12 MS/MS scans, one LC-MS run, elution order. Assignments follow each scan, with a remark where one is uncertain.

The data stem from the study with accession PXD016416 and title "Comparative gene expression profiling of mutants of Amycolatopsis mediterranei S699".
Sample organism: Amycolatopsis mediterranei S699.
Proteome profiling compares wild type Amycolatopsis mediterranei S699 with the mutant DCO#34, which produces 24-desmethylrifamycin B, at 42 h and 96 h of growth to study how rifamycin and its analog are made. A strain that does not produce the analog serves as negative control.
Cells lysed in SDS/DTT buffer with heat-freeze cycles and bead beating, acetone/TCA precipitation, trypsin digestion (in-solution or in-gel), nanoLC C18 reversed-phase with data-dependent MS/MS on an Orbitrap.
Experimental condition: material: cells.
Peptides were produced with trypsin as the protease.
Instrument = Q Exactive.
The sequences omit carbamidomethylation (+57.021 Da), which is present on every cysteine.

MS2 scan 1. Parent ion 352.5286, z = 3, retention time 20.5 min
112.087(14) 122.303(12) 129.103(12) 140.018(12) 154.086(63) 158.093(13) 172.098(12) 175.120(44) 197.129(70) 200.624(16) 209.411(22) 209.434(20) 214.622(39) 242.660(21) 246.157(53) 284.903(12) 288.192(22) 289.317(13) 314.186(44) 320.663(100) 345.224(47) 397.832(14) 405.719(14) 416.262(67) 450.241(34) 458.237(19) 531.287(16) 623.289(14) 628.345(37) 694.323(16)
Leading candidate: DRRPDAVAR
Conf.: 0.99
Modifications: none; Elemental formula: C42H74N18O14; Error: +0.7 ppm; Intensity explained: 58%; Bond coverage: 7 of 8; Protein: Non-ribosomal peptide synthetase (RAM_32020, A0A9R0P1Z2); Position in protein: 227-235; Observed mass: 1054.564 Da; Order taken from the database: none
Marked peaks:
112.087(14)[Imm-R-NH3] 122.303(12)[?] 129.103(12)[?] 140.018(12)[?] 154.086(63)[?] 158.093(13)[y1-NH3] 172.098(12)[?] 175.120(44)[y1] 197.129(70)[?] 200.624(16)[?] 209.411(22)[?] 209.434(20)[?] 214.622(39)[b3++] 242.660(21)[?] 246.157(53)[y2] 284.903(12)[?] 288.192(22)[?] 289.317(13)[?] 314.186(44)[y8+++] 320.663(100)[b5++] 345.224(47)[y3] 397.832(14)[?] 405.719(14)[b7++] 416.262(67)[y4] 450.241(34)[?] 458.237(19)[?] 531.287(16)[y5] 623.289(14)[b5-NH3] 628.345(37)[y6] 694.323(16)[b6-NH3]

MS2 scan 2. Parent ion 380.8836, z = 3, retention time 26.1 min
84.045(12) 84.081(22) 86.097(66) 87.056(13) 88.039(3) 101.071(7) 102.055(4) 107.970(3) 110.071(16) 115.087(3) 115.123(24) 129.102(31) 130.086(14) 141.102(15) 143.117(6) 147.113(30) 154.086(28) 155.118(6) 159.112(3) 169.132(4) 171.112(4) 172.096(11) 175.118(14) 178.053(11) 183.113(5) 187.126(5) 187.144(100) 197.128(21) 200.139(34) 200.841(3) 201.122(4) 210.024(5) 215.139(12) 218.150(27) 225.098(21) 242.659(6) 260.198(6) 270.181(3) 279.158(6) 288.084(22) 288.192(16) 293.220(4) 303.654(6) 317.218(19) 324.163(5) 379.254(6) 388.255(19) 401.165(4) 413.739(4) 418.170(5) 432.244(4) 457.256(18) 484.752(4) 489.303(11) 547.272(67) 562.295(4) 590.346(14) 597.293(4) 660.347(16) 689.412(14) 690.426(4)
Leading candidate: NISHVTTAVAK
Conf.: 0.99
Modifications: none; Elemental formula: C49H85N15O16; Error: -0.8 ppm; Intensity explained: 41%; Bond coverage: 9 of 10; Protein: Circadian input-output histidine kinase CikA (RAM_34820, A0A9R0P368); Position in protein: 387-397; Observed mass: 1139.629 Da; Order taken from the database: N1-I2
Marked peaks:
84.045(12)[?] 84.081(22)[Imm-K-NH3] 86.097(66)[Imm-L/I] 87.056(13)[a1] 88.039(3)[?] 101.071(7)[?] 102.055(4)[?] 107.970(3)[?] 110.071(16)[Imm-H] 115.087(3)[?] 115.123(24)[?] 129.102(31)[y1-H2O] 130.086(14)[y1-NH3] 141.102(15)[?] 143.117(6)[?] 147.113(30)[y1] 154.086(28)[?] 155.118(6)[?] 159.112(3)[y3++] 169.132(4)[?] 171.112(4)[?] 172.096(11)[?] 175.118(14)[?] 178.053(11)[?] 183.113(5)[?] 187.126(5)[?] 187.144(100)[?] 197.128(21)[?] 200.139(34)[a2] 200.841(3)[?] 201.122(4)[y2-NH3] 210.024(5)[?] 215.139(12)[?] 218.150(27)[y2] 225.098(21)[?] 242.659(6)[?] 260.198(6)[?] 270.181(3)[?] 279.158(6)[?] 288.084(22)[?] 288.192(16)[?] 293.220(4)[?] 303.654(6)[?] 317.218(19)[y3] 324.163(5)[?] 379.254(6)[?] 388.255(19)[y4] 401.165(4)[?] 413.739(4)[y8++] 418.170(5)[?] 432.244(4)[?] 457.256(18)[y9++] 484.752(4)[?] 489.303(11)[y5] 547.272(67)[?] 562.295(4)[?] 590.346(14)[y6] 597.293(4)[?] 660.347(16)[?] 689.412(14)[y7] 690.426(4)[?]

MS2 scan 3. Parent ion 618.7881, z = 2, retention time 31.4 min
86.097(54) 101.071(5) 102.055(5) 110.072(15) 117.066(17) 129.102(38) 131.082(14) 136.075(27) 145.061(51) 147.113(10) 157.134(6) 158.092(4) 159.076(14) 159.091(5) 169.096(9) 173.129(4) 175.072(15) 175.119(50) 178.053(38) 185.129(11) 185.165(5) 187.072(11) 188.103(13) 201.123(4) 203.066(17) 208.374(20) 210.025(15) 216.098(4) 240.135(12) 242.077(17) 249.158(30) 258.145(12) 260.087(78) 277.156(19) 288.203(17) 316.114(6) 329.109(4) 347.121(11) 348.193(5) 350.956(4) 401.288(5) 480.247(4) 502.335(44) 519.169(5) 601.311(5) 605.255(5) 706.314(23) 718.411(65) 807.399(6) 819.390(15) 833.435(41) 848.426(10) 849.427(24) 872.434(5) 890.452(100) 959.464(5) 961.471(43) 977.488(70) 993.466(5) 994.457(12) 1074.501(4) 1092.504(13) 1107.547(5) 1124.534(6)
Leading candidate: SGDSGDTDTLLR
Conf.: 0.99
Modifications: none; Elemental formula: C48H81N15O23; Error: -1.1 ppm; Intensity explained: 56%; Bond coverage: 9 of 11; Protein: GCN5-related N-acetyltransferase (RAM_40685, A0A9R0UD51); Position in protein: 8-19; Observed mass: 1235.562 Da; Order taken from the database: S1-G2, T7-D8
Marked peaks:
86.097(54)[Imm-L/I] 101.071(5)[?] 102.055(5)[?] 110.072(15)[?] 117.066(17)[a2] 129.102(38)[?] 131.082(14)[?] 136.075(27)[?] 145.061(51)[b2] 147.113(10)[?] 157.134(6)[?] 158.092(4)[y1-NH3] 159.076(14)[?] 159.091(5)[?] 169.096(9)[?] 173.129(4)[?] 175.072(15)[int DS-CO] 175.119(50)[y1] 178.053(38)[?] 185.129(11)[?] 185.165(5)[?] 187.072(11)[?] 188.103(13)[?] 201.123(4)[?] 203.066(17)[int DS] 208.374(20)[?] 210.025(15)[?] 216.098(4)[?] 240.135(12)[?] 242.077(17)[b3-H2O] 249.158(30)[?] 258.145(12)[?] 260.087(78)[b3] 277.156(19)[?] 288.203(17)[y2] 316.114(6)[?] 329.109(4)[b4-H2O] 347.121(11)[b4] 348.193(5)[?] 350.956(4)[?] 401.288(5)[y3] 480.247(4)[y9-H2O++] 502.335(44)[y4] 519.169(5)[b6] 601.311(5)[?] 605.255(5)[?] 706.314(23)[?] 718.411(65)[y6] 807.399(6)[?] 819.390(15)[?] 833.435(41)[y7] 848.426(10)[?] 849.427(24)[?] 872.434(5)[?] 890.452(100)[y8] 959.464(5)[?] 961.471(43)[?] 977.488(70)[y9] 993.466(5)[?] 994.457(12)[?] 1074.501(4)[y10-H2O] 1092.504(13)[y10] 1107.547(5)[?] 1124.534(6)[?]
Likely also present: IYAALTNNSDR/2 at m/z 619.31, with b2 277.156; b3 348.193; y6 706.314; y7 819.390; y9 961.471; y10 1124.534

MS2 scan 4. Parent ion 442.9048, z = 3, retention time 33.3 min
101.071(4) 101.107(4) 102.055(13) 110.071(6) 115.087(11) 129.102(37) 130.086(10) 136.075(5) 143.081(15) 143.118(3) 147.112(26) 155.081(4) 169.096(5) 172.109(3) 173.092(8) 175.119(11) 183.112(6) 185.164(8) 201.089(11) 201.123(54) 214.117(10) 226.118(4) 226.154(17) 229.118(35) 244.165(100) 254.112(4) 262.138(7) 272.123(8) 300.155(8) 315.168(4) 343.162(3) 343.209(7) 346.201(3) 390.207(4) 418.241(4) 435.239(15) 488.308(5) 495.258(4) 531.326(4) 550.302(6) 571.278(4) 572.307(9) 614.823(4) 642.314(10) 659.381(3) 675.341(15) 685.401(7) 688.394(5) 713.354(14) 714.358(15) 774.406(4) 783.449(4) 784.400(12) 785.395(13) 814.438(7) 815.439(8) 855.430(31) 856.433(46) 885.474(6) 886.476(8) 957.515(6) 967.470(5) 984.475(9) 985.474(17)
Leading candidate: VEAAAAEIGRDPK
Conf.: 0.99
Modifications: none; Elemental formula: C56H95N17O20; Error: -1.0 ppm; Intensity explained: 49%; Bond coverage: 8 of 12; Protein: Monooxygenase (RAM_11020, A0A9R0U7I3); Position in protein: 213-225; Observed mass: 1325.693 Da; Order taken from the database: V1-E2, G9-D11
Marked peaks:
101.071(4)[?] 101.107(4)[Imm-K] 102.055(13)[Imm-E] 110.071(6)[?] 115.087(11)[?] 129.102(37)[y1-H2O] 130.086(10)[y1-NH3] 136.075(5)[?] 143.081(15)[?] 143.118(3)[?] 147.112(26)[y1] 155.081(4)[?] 169.096(5)[?] 172.109(3)[?] 173.092(8)[?] 175.119(11)[?] 183.112(6)[?] 185.164(8)[?] 201.089(11)[?] 201.123(54)[a2] 214.117(10)[int AAA] 226.118(4)[?] 226.154(17)[y2-H2O] 229.118(35)[b2] 244.165(100)[y2] 254.112(4)[int EAA-H2O] 262.138(7)[?] 272.123(8)[int EAA] 300.155(8)[b3] 315.168(4)[?] 343.162(3)[int EAAA] 343.209(7)[?] 346.201(3)[?] 390.207(4)[?] 418.241(4)[?] 435.239(15)[?] 488.308(5)[?] 495.258(4)[b6-H2O] 531.326(4)[?] 550.302(6)[?] 571.278(4)[?] 572.307(9)[y5] 614.823(4)[?] 642.314(10)[b7] 659.381(3)[?] 675.341(15)[?] 685.401(7)[y6] 688.394(5)[?] 713.354(14)[?] 714.358(15)[?] 774.406(4)[?] 783.449(4)[?] 784.400(12)[?] 785.395(13)[?] 814.438(7)[y7] 815.439(8)[?] 855.430(31)[?] 856.433(46)[?] 885.474(6)[y8] 886.476(8)[?] 957.515(6)[?] 967.470(5)[?] 984.475(9)[?] 985.474(17)[?]

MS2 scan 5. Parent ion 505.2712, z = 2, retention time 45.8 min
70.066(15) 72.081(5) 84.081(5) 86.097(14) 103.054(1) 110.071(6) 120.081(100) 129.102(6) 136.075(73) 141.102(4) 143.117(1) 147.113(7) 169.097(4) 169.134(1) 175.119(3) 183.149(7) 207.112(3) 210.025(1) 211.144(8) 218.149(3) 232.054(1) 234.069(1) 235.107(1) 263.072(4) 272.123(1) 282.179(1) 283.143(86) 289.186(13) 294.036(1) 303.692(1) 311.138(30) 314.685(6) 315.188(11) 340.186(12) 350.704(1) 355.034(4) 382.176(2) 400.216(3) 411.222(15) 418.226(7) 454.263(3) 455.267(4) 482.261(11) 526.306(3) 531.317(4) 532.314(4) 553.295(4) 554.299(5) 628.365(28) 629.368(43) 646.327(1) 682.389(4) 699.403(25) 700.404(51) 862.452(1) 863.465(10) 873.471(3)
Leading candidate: FYAPLEAAK
Conf.: 0.99
Modifications: none; Elemental formula: C49H72N10O13; Error: -0.2 ppm; Intensity explained: 73%; Bond coverage: 7 of 8; Protein: Large ribosomal subunit protein uL1 (rplA, A0A9R0NR46); Position in protein: 20-28; Observed mass: 1008.528 Da; Order taken from the database: F1-Y2
Marked peaks:
70.066(15)[Imm-P] 72.081(5)[?] 84.081(5)[Imm-K-NH3] 86.097(14)[Imm-L/I] 103.054(1)[?] 110.071(6)[?] 120.081(100)[Imm-F] 129.102(6)[y1-H2O] 136.075(73)[Imm-Y] 141.102(4)[int AP-CO] 143.117(1)[?] 147.113(7)[y1] 169.097(4)[int AP] 169.134(1)[?] 175.119(3)[?] 183.149(7)[int PL-CO] 207.112(3)[int YA-CO] 210.025(1)[?] 211.144(8)[int PL] 218.149(3)[y2] 232.054(1)[?] 234.069(1)[?] 235.107(1)[int YA] 263.072(4)[?] 272.123(1)[int EAA] 282.179(1)[int APL] 283.143(86)[a2] 289.186(13)[y3] 294.036(1)[?] 303.692(1)[?] 311.138(30)[b2] 314.685(6)[y6++] 315.188(11)[?] 340.186(12)[int PLE] 350.704(1)[?] 355.034(4)[?] 382.176(2)[b3] 400.216(3)[y4-H2O] 411.222(15)[int APLE] 418.226(7)[y4] 454.263(3)[?] 455.267(4)[?] 482.261(11)[int PLEAA] 526.306(3)[?] 531.317(4)[y5] 532.314(4)[?] 553.295(4)[?] 554.299(5)[?] 628.365(28)[y6] 629.368(43)[?] 646.327(1)[?] 682.389(4)[?] 699.403(25)[y7] 700.404(51)[?] 862.452(1)[?] 863.465(10)[?] 873.471(3)[?]

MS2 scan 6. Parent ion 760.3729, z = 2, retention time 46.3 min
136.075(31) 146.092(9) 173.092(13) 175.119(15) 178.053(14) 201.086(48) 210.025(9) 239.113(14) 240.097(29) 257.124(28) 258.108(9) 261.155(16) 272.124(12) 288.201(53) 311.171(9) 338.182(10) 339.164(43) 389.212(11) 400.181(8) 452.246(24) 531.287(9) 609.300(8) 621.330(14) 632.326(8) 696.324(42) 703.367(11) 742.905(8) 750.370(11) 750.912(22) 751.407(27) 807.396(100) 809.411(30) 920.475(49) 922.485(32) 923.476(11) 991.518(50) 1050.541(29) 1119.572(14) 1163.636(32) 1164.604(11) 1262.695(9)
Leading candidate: AEAEQALGEAFDIR
Conf.: 0.99
Modifications: none; Elemental formula: C65H102N18O24; Error: -0.1 ppm; Intensity explained: 50%; Bond coverage: 10 of 13; Protein: DUF885 domain-containing protein (RAM_15115, A0A9R0NVR3); Observed mass: 1518.731 Da; Order taken from the database: A1-E2, A10-D12
Marked peaks:
136.075(31)[?] 146.092(9)[?] 173.092(13)[a2] 175.119(15)[y1] 178.053(14)[?] 201.086(48)[b2] 210.025(9)[?] 239.113(14)[?] 240.097(29)[int EQ-H2O] 257.124(28)[?] 258.108(9)[int EQ] 261.155(16)[?] 272.124(12)[b3] 288.201(53)[y2] 311.171(9)[?] 338.182(10)[?] 339.164(43)[?] 389.212(11)[?] 400.181(8)[int AEQA] 452.246(24)[?] 531.287(9)[?] 609.300(8)[?] 621.330(14)[y5] 632.326(8)[?] 696.324(42)[b7-NH3] 703.367(11)[?] 742.905(8)[?] 750.370(11)[y6] 750.912(22)[?] 751.407(27)[?] 807.396(100)[y7] 809.411(30)[?] 920.475(49)[y8] 922.485(32)[?] 923.476(11)[?] 991.518(50)[y9] 1050.541(29)[?] 1119.572(14)[y10] 1163.636(32)[?] 1164.604(11)[?] 1262.695(9)[?]
Likely also present: QQVLQLLSGYQGGK/2 at m/z 759.92, with b2 257.124; y3 261.155; y4 389.212; y8 809.411; y11 1163.636; y12 1262.695

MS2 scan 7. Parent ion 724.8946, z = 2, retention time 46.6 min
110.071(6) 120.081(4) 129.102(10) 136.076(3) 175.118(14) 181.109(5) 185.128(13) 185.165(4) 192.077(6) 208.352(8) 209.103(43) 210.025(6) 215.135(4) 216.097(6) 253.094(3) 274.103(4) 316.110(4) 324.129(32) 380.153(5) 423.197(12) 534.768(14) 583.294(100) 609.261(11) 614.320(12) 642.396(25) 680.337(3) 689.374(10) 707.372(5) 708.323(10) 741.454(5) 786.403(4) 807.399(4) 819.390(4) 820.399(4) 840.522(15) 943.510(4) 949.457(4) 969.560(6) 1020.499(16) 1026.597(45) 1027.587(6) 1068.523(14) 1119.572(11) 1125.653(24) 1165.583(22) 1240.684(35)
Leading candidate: AHDVGEVVPVSLAR
Conf.: 0.99
Modifications: none; Elemental formula: C63H105N19O20; Error: -2.5 ppm; Intensity explained: 53%; Bond coverage: 9 of 13; Protein: Serine protease (RAM_05435, A0A9R0U6G6); Position in protein: 481-494; Observed mass: 1447.775 Da; Order taken from the database: P9-A13
Marked peaks:
110.071(6)[Imm-H] 120.081(4)[?] 129.102(10)[?] 136.076(3)[?] 175.118(14)[y1] 181.109(5)[a2] 185.128(13)[int LA] 185.165(4)[?] 192.077(6)[?] 208.352(8)[?] 209.103(43)[b2] 210.025(6)[?] 215.135(4)[?] 216.097(6)[?] 253.094(3)[int HD] 274.103(4)[?] 316.110(4)[?] 324.129(32)[b3] 380.153(5)[?] 423.197(12)[b4] 534.768(14)[?] 583.294(100)[?] 609.261(11)[b6] 614.320(12)[?] 642.396(25)[y6] 680.337(3)[a7] 689.374(10)[y13++] 707.372(5)[?] 708.323(10)[b7] 741.454(5)[y7] 786.403(4)[?] 807.399(4)[b8] 819.390(4)[?] 820.399(4)[?] 840.522(15)[y8] 943.510(4)[?] 949.457(4)[?] 969.560(6)[y9] 1020.499(16)[?] 1026.597(45)[y10] 1027.587(6)[?] 1068.523(14)[?] 1119.572(11)[?] 1125.653(24)[y11] 1165.583(22)[?] 1240.684(35)[y12]

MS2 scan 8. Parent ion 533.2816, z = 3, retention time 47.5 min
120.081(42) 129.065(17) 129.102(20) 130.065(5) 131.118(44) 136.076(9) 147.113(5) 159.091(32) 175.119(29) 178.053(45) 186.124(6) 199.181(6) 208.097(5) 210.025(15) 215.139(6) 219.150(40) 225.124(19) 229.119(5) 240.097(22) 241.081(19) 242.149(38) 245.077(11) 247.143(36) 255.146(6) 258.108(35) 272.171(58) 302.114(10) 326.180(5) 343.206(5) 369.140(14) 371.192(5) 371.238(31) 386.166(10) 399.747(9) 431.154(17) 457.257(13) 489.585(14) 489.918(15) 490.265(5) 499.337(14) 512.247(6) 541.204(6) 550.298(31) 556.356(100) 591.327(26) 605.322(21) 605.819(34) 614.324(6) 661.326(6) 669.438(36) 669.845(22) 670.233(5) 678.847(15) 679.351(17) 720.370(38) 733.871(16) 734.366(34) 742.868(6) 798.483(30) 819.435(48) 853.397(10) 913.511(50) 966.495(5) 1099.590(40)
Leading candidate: IQEQWDEIGKVPR
Conf.: 0.99
Modifications: none; Elemental formula: C71H112N20O22; Error: -1.9 ppm; Intensity explained: 61%; Bond coverage: 12 of 12; Protein: DNA repair ATPase (RAM_12125, A0A9R0NUP5); Position in protein: 339-351; Observed mass: 1596.823 Da; Order taken from the database: none
Marked peaks:
120.081(42)[?] 129.065(17)[?] 129.102(20)[?] 130.065(5)[?] 131.118(44)[?] 136.076(9)[?] 147.113(5)[?] 159.091(32)[Imm-W] 175.119(29)[y1] 178.053(45)[?] 186.124(6)[y3++] 199.181(6)[?] 208.097(5)[?] 210.025(15)[?] 215.139(6)[?] 219.150(40)[?] 225.124(19)[b2-NH3] 229.119(5)[?] 240.097(22)[int QE-H2O] 241.081(19)[?] 242.149(38)[b2] 245.077(11)[int DE] 247.143(36)[?] 255.146(6)[y2-NH3] 258.108(35)[int QE] 272.171(58)[y2] 302.114(10)[int WD] 326.180(5)[?] 343.206(5)[?] 369.140(14)[?] 371.192(5)[b3] 371.238(31)[y3] 386.166(10)[int QEQ] 399.747(9)[y7++] 431.154(17)[int WDE] 457.257(13)[y8++] 489.585(14)[?] 489.918(15)[?] 490.265(5)[?] 499.337(14)[y4] 512.247(6)[?] 541.204(6)[?] 550.298(31)[y9++] 556.356(100)[y5] 591.327(26)[?] 605.322(21)[y10-H2O++] 605.819(34)[y10-NH3++] 614.324(6)[y10++] 661.326(6)[?] 669.438(36)[y6] 669.845(22)[y11-H2O++] 670.233(5)[?] 678.847(15)[y11++] 679.351(17)[y11++ 13C] 720.370(38)[?] 733.871(16)[y12-H2O++] 734.366(34)[y12-NH3++] 742.868(6)[y12++] 798.483(30)[y7] 819.435(48)[?] 853.397(10)[?] 913.511(50)[y8] 966.495(5)[?] 1099.590(40)[y9]

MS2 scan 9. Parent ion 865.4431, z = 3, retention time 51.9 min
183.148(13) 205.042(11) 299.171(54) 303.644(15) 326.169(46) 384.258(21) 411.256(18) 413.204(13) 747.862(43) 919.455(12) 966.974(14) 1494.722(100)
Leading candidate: GIAGIYSPIDIPDTYVSHVYTGGAK
Conf.: 0.60
Observed mass: 2593.307 Da
Marked peaks:
183.148(13)[?] 205.042(11)[?] 299.171(54)[b4] 303.644(15)[?] 326.169(46)[int PID] 384.258(21)[?] 411.256(18)[?] 413.204(13)[int SPID] 747.862(43)[y14++] 919.455(12)[y9] 966.974(14)[y18++] 1494.722(100)[y14]

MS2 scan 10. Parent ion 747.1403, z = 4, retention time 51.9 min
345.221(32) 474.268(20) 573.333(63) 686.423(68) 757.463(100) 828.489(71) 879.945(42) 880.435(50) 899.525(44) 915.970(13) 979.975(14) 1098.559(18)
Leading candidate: VTYVKPHGALYNTAAGDAEQAAAIVEGLR
Conf.: 0.90
Modifications: none; Elemental formula: C132H209N37O42; Error: -1.2 ppm; Intensity explained: 85%; Bond coverage: 9 of 28; Protein: 5-oxoprolinase subunit A (pxpA, A0A9R0P6F2); Position in protein: 103-131; Observed mass: 2984.532 Da; Order taken from the database: V1-D17, A18-E19, G27-R29
Marked peaks:
345.221(32)[y3] 474.268(20)[y4] 573.333(63)[y5] 686.423(68)[y6] 757.463(100)[y7] 828.489(71)[y8] 879.945(42)[b17++] 880.435(50)[?] 899.525(44)[y9] 915.970(13)[?] 979.975(14)[b19++] 1098.559(18)[?]

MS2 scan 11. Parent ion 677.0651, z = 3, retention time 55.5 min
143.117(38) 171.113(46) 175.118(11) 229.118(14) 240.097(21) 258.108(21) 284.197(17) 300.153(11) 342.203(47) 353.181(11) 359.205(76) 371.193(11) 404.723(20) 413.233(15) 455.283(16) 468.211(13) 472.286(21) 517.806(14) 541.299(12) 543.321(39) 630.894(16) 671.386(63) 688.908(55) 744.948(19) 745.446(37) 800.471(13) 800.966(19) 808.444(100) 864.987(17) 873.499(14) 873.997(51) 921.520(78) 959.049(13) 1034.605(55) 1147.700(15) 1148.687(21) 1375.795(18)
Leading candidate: LGIEQIDLLILHQALPSR
Conf.: 0.99
Modifications: none; Elemental formula: C92H157N25O26; Error: +0.2 ppm; Intensity explained: 82%; Bond coverage: 15 of 17; Protein: Aldo/keto reductase (RAM_29470, A0A9R0UB07); Position in protein: 96-113; Observed mass: 2028.173 Da; Order taken from the database: L1-G2, P16-S17
Marked peaks:
143.117(38)[a2] 171.113(46)[b2] 175.118(11)[y1] 229.118(14)[int ID] 240.097(21)[int EQ-H2O] 258.108(21)[int EQ] 284.197(17)[b3] 300.153(11)[int GIE] 342.203(47)[int IDL] 353.181(11)[int IEQ-H2O] 359.205(76)[y3] 371.193(11)[int IEQ] 404.723(20)[y7++] 413.233(15)[b4] 455.283(16)[int IDLL] 468.211(13)[?] 472.286(21)[y4] 517.806(14)[y9++] 541.299(12)[b5] 543.321(39)[y5] 630.894(16)[y11++] 671.386(63)[y6] 688.908(55)[?] 744.948(19)[y13++] 745.446(37)[?] 800.471(13)[y14-NH3++] 800.966(19)[y14-NH3++ 13C] 808.444(100)[y7] 864.987(17)[y15-NH3++] 873.499(14)[y15++] 873.997(51)[?] 921.520(78)[y8] 959.049(13)[?] 1034.605(55)[y9] 1147.700(15)[y10] 1148.687(21)[?] 1375.795(18)[y12]

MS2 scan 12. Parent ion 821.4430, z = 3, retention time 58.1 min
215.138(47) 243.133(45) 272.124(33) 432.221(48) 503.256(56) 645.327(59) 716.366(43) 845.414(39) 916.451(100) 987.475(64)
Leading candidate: ELLPVVDTPGIELVAAEAAAAGAER
Conf.: 0.90
Modifications: none; Elemental formula: C108H180N28O37; Error: +0.3 ppm; Intensity explained: 100%; Bond coverage: 8 of 24; Protein: UTP--glucose-1-phosphate uridylyltransferase (RAM_42685, A0A9R0UDE3); Position in protein: 34-58; Observed mass: 2461.307 Da; Order taken from the database: E1-L2, L3-V14, G22-R25
Marked peaks:
215.138(47)[a2] 243.133(45)[b2] 272.124(33)[int AAE] 432.221(48)[y4] 503.256(56)[y5] 645.327(59)[y7] 716.366(43)[y8] 845.414(39)[y9] 916.451(100)[y10] 987.475(64)[y11]